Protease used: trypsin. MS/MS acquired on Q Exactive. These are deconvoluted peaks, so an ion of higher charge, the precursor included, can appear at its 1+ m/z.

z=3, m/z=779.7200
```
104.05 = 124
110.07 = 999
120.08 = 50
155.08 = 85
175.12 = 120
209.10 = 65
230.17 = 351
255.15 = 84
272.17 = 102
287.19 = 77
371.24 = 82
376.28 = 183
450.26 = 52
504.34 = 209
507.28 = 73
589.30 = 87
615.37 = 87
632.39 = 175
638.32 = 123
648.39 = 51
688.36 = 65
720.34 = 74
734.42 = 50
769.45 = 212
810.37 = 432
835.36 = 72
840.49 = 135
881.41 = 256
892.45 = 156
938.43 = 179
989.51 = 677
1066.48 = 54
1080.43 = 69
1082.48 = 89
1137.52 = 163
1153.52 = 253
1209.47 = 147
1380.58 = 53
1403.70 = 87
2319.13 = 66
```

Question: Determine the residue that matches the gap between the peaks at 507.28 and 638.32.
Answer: With a residue mass of 131.04, methionine (M) matches the gap of 131.04.

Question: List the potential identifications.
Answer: [+229.1629]-GYGMGDAGQAM[+15.9949]NVAHQQK[+229.1629], very high, 99%

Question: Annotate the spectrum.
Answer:
- 104.05: imm(M)
- 110.07: imm(H)
- 209.10: int AH
- 230.17: intact tag
- 287.19: b1
- 376.28: y1
- 450.26: b2
- 504.34: y2
- 507.28: b3
- 615.37: y3-17
- 632.39: y3
- 638.32: b4
- 769.45: y4
- 810.37: b6
- 840.49: y5
- 881.41: b7
- 938.43: b8
- 1066.48: b9
- 1137.52: b10
- 1380.58: b12-18

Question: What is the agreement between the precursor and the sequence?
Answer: The m/z calculates to 779.7209, so the error is -1.1 ppm.

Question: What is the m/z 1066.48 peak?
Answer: Ion b9 is the peak at m/z 1066.48: the first 9 residues (GYGMGDAGQ), charge 1+.

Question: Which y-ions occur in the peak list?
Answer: y1, y2, y3, y4 and y5.

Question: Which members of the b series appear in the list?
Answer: b1, b2, b3, b4, b6, b7, b8, b9 and b10.